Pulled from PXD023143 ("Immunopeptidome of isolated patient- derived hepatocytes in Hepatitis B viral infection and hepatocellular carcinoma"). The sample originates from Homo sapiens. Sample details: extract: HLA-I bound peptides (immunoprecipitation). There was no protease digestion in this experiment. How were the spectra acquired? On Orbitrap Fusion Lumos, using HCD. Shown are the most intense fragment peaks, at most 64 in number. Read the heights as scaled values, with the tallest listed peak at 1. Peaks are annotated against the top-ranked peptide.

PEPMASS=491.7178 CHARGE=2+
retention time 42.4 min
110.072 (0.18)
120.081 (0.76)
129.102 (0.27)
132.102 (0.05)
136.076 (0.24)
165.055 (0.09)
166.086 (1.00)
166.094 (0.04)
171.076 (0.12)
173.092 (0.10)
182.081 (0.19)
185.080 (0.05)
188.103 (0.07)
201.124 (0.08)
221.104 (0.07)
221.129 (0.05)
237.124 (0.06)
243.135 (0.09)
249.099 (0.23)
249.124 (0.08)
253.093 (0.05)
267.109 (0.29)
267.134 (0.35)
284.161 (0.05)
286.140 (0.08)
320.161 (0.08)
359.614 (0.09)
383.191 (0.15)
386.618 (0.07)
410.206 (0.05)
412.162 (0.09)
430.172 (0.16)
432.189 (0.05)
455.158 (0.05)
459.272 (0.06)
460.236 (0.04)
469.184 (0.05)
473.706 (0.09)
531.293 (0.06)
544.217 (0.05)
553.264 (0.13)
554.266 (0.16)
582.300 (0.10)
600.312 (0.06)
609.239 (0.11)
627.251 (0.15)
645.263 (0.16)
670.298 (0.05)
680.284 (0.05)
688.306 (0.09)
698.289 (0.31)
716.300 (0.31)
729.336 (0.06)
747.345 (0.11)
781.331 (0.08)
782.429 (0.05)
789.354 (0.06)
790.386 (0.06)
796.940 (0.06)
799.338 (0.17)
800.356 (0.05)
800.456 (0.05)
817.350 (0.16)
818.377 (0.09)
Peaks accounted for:
110.072: Imm-H
120.081: Imm-F
136.076: Imm-Y
166.086: y(1)
173.092: int TA
249.099: b(2)-H2O
249.124: y(2)-H2O
267.109: b(2)
267.134: y(2)
320.161: y(3)-H2O
412.162: b(3)-H2O
430.172: b(3)
469.184: b(4)-H2O
544.217: b(5)
553.264: y(6)
627.251: b(6)-H2O
645.263: b(6)
688.306: a(7)
698.289: b(7)-H2O
716.300: b(7)
789.354: a(8)
799.338: b(8)-H2O
817.350: b(8)
Peptide call: EHYGGTATF, confident, 99%
Mods: none
Elemental formula: C44H59N11O15
Monoisotopic mass: 981.4192 Da
Precursor mass error: +1.9 ppm
Share of listed intensity explained: 61%
Protein: Galactokinase (GALK1, P51570)
Taxon: Homo sapiens
Neutral mass: 981.421 Da
Residues the ladder does not order: E1-H2